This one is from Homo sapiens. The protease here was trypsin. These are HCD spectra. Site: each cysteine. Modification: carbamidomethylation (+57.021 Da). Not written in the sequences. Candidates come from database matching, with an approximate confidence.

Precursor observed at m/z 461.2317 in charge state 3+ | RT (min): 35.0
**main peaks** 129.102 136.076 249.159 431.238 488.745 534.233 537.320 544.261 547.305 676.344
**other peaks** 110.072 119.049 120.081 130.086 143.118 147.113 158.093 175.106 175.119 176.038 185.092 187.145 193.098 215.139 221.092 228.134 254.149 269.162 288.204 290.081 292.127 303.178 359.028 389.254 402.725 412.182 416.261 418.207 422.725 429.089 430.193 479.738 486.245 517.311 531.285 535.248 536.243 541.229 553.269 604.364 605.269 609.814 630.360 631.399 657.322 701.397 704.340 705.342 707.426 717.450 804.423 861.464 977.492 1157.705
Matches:
1. YLEN[Deamidated]GKEMLQR, 99%
Calculated mass: 1380.6708 Da
Precursor mass error: +1.8 ppm
Share of listed intensity explained: 52%
Backbone bonds with an ion: 10 of 10
Species: Homo sapiens
Observed mass: 1380.673 Da
Interpreted peaks:
175.119: y1
303.178: y2
416.261: y3
547.305: y4
676.344: y5
402.725: y6²⁺
861.464: y7
431.238: y7²⁺
488.745: y8²⁺
553.269: y9²⁺
609.814: y10²⁺
158.093: y1-NH3
422.725: y7-NH3²⁺
479.738: y8-H2O²⁺
544.261: y9-H2O²⁺
249.159: a2
430.193: EN[Deamidated]GK internal
136.076: imm(Y)